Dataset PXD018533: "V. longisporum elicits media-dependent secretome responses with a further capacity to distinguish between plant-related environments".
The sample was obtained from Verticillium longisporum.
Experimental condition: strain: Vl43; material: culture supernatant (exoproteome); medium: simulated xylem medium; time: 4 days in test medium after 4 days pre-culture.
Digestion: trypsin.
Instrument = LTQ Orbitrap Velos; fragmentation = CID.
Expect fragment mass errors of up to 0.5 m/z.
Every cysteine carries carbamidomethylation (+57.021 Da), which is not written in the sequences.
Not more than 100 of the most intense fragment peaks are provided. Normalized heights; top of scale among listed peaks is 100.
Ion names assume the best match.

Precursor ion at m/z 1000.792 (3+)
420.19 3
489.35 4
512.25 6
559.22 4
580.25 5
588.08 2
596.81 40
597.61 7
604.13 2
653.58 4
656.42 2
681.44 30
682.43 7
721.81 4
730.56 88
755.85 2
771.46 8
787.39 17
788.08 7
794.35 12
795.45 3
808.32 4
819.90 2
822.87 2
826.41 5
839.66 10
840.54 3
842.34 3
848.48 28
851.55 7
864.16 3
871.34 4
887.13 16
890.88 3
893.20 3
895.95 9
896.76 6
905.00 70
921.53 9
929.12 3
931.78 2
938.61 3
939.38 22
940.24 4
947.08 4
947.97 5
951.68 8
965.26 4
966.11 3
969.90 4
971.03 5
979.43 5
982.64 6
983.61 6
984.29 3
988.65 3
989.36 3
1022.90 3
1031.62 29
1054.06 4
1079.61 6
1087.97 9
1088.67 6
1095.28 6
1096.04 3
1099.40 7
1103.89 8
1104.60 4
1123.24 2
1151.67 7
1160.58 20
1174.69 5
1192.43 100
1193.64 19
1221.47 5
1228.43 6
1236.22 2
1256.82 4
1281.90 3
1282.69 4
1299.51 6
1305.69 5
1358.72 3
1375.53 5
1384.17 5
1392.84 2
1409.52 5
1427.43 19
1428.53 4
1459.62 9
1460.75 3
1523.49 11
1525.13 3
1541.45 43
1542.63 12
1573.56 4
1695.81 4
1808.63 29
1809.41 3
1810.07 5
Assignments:
y4	420.19
b6	559.22
y5	580.25
y11^2+	596.81
y6	681.44
y6 M+1	682.43
y14^2+	730.56
b15^2+	771.46
y15^2+	787.39
y7	794.35
y7 M+1	795.45
b9-H2O	808.32
b16^2+	819.90
b9	826.41
b17-H2O^2+ or b17-NH3^2+	839.66
b17^2+	848.48
y16^2+	851.55
y17^2+	887.13
y8	893.20
b18-H2O^2+	895.95
b18^2+	905.00
b10-H2O	921.53
b10	939.38
b10 M+1	940.24
y19^2+	1031.62
y20^2+	1087.97
b11	1099.40
b22^2+	1103.89
b23^2+	1160.58
y11	1192.43
y23^2+	1221.47
b12	1228.43
b13	1299.51
b27^2+	1384.17
b14	1427.43
b14 M+1	1428.53
y14	1459.62
y14 M+1	1460.75
b15-H2O	1523.49
b15	1541.45
b15 M+1	1542.63
y15	1573.56
b17	1695.81
b18	1808.63
Sequence: LSGDDAD[-18.0106]GLLCEAQNPGLPSDVITCGESK - 0.80
Neutral mass: 2999.354 Da